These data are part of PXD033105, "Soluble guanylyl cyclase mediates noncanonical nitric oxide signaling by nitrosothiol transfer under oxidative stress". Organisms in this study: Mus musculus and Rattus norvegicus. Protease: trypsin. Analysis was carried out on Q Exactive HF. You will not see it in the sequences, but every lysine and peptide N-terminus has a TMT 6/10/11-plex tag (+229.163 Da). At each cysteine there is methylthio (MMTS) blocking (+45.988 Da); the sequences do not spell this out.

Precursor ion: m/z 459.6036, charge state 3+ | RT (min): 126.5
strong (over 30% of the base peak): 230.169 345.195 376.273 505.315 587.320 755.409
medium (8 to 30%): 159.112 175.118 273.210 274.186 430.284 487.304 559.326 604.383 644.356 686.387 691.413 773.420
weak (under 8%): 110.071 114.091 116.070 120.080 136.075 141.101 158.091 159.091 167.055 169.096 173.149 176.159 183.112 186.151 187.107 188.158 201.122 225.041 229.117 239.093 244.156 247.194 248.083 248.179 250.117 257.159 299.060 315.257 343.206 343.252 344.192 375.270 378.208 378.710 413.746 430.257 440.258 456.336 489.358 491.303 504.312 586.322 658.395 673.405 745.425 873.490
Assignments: int(VS-CO) at 159.112, int(VS-H2O) at 169.096, int(VS) at 187.107, int(EV-CO) at 201.122, int(EV) at 229.117, intact tag at 230.169, y2-H2O(2+) at 244.156, b1 at 345.195, y1 at 376.273, a2 at 430.284, y2-H2O at 487.304, y2 at 505.315, a3 at 559.326, b3 at 587.320, y3 at 604.383, a4 at 658.395, y4-H2O at 673.405, b4 at 686.387, y4 at 691.413, a5 at 745.425, b5-H2O at 755.409, b5 at 773.420
Top candidate: DLEVSVEK [99%]
Modified residues: only the fixed ones
Elemental formula: C55[13C]8H107N11[15N]2O20
Theoretical neutral mass: 1375.7964 Da
Precursor error: -5.4 ppm
Intensity explained: 79%
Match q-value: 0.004
Measured neutral mass: 1375.789 Da
Order not fixed by the main ion series: L2-E3